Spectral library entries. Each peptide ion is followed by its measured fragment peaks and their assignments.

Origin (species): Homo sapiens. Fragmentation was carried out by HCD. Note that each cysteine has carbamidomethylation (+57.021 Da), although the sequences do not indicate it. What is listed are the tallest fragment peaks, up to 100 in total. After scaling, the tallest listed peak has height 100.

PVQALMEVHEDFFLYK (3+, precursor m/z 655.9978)
110.07 19 imm(H)
120.08 69 imm(F)
129.10 20 y(1)-H2O
130.09 14 y(1)-NH3
136.08 26 imm(Y)
147.11 22 y(1)
155.08 4
169.13 100 a(2)
172.11 6 int. QA-CO
173.13 5
175.12 9
182.09 5
186.09 7
197.13 33 b(2)
200.10 10 int. QA
201.12 4
215.14 4
217.14 3
228.13 13 int. VQ
237.13 4 int. VH
249.12 46
259.09 3
261.09 9 int. ME
267.11 5 int. HE
276.17 4
277.12 40
292.17 5 y(2)-H2O
296.16 4
299.17 7 int. VQA
310.18 33 y(2)
313.19 13 int. QAL
322.19 7
325.19 21 b(3)
351.20 5
382.14 4 int. HED
396.23 13 b(4)
406.16 21
410.17 3 int. DFF
423.26 9 y(3)
427.20 3
435.27 15
445.21 4 int. ALME
454.28 5
509.31 4 b(5)
537.32 5
538.32 6
549.77 17 y(8) 2+
550.30 20
551.33 17
555.26 4
570.33 5 y(4)
584.96 4
592.26 3
599.30 6 y(9) 2+
625.30 6 b(11) 2+
663.82 4 y(10) 2+
676.27 6
681.34 20
684.83 3
685.34 5
698.83 4 b(12) 2+
717.40 9 y(5)
718.39 5
729.34 10 y(11) 2+
769.39 4 b(7)
778.36 4
785.88 5 y(12) 2+
786.39 6 y(12) 2+ iso1
789.36 6
795.38 50
821.40 14 y(13) 2+
832.43 9 y(6)
836.49 4
876.43 8 y(14)-H2O 2+
876.92 22 y(14)-NH3 2+
885.44 7 y(14) 2+
908.47 38
925.42 4
934.97 4 y(15) 2+
952.42 3
961.47 18 y(7)
965.51 5
1019.50 8
1020.49 4
1035.44 4
1036.43 6
1037.51 66
1098.53 24 y(8)
1148.52 8
1166.55 9
1183.54 6
1197.60 9 y(9)
1220.55 4
1326.64 6 y(10)
1330.59 5
1332.60 4
1347.61 4
1443.66 4
1444.67 5
1457.68 6 y(11)
Certainty: firm

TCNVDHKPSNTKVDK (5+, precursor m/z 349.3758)
127.09 5
129.10 100 y(1)-H2O
130.09 28 y(1)-NH3
133.04 39 imm(C(cam))
144.01 5
147.11 39 y(1)
153.07 8
157.10 8
169.10 6
171.02 6
175.12 18
185.09 6
186.12 19
213.03 7
215.10 5
225.10 8
226.12 8
230.06 19
230.15 7
234.09 5 a(2)
236.07 6
244.13 9 y(2)-H2O
245.11 7 y(2)-NH3
250.64 5
253.09 30
253.17 19
258.05 8
262.09 22 b(2)
262.14 58 y(2)
266.16 22
270.19 13
275.08 20
286.15 7
295.68 9 y(5) 2+
299.14 5 int. PSN
304.16 17
312.10 7
343.20 7 y(3)-H2O
345.19 5
346.15 7
352.16 7 int. VDH
359.20 5
361.21 44 y(3)
363.18 9
368.67 5
371.24 9
376.13 13 b(3)
379.21 5
379.54 6
381.19 19 int. DHK
385.22 19 y(10) 3+
396.22 6 y(7) 2+
400.18 5 int. PSNT
401.18 6
406.95 6
411.88 6
417.55 6
417.89 9
418.20 34
423.56 17 y(11) 3+
426.89 5
429.17 9
435.74 9 y(8)-H2O 2+
440.70 6
444.74 44 y(8) 2+
449.21 10
449.71 13
456.58 5 y(12) 3+
456.91 6 y(12) 3+ iso1
458.22 17
459.91 12
466.73 7
472.29 5
480.26 6 int. VDHK
488.92 5
489.30 15 y(4)
490.24 6
499.30 5
500.28 25 y(9)-NH3 2+
504.27 5
508.79 11 y(9) 2+
517.31 12
528.28 10 int. PSNTK
529.24 15
546.26 6
577.32 5 y(10) 2+
590.35 16 y(5)
594.30 7
605.27 6
609.34 6
627.35 8 int. PSNTKV
628.34 7
634.83 5 y(11) 2+
640.27 7
704.39 10 y(6)
742.37 12
760.38 5
791.43 28 y(7)
870.47 5 y(8)-H2O
888.48 22 y(8)
Certainty: firm

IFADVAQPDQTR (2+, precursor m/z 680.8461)
101.07 12 imm(Q)
102.06 19
110.07 24
112.09 7 imm(R-NH3)
115.09 7
120.08 93 imm(F)
129.07 5
129.10 56
130.05 5
130.09 15
136.08 47
141.10 6
143.12 11 int. VA-CO
147.11 23
158.09 10 y(1)-NH3
159.08 8 int. AD-CO
169.10 6
171.11 9 int. VA
173.13 14
175.12 58 y(1)
183.08 6
183.11 6
185.16 5
186.12 12
187.07 8 int. AD
187.11 10 int. DV-CO
187.14 7
191.12 8 int. FA-CO
197.13 12
199.07 8
199.18 6
200.10 10 int. AQ
201.12 8
213.09 5 int. PD
214.12 11
215.10 6 int. DV
215.14 22
216.10 13
217.08 7
219.11 9 int. FA
226.12 5 int. QP
230.11 7 int. QT
233.16 91 a(2)
239.11 17
249.16 8
261.16 56 b(2)
274.10 7
276.17 9 y(2)
285.16 7
286.14 18 int. ADV
288.20 54
310.18 23
315.16 7
332.20 6 b(3)
334.14 38 int. FAD
340.16 6
341.14 9 int. QPD
357.18 7 int. ADVA
404.22 50 y(3)
405.22 16
433.21 9 int. FADV
442.18 5
447.22 14 b(4)
455.19 5
502.27 7
503.27 6
504.26 5
519.24 6 y(4)
583.27 18
599.28 19 y(5)-NH3
616.30 100 y(5)
634.37 13
649.33 5
662.36 17
667.26 6
685.28 12
698.28 5
726.35 7 y(6)-H2O
727.34 15 y(6)-NH3
741.39 8
744.36 29 y(6)
754.29 10
755.32 33
772.31 6
798.37 6 y(7)-NH3
815.40 91 y(7)
832.47 10
854.48 8
868.40 17
883.34 7
901.35 10
914.47 35 y(8)
949.50 8
1029.49 33 y(9)
1041.41 16
1050.56 12
1076.52 6
1100.53 58 y(10)
1149.62 5
1247.61 7
Certainty: firm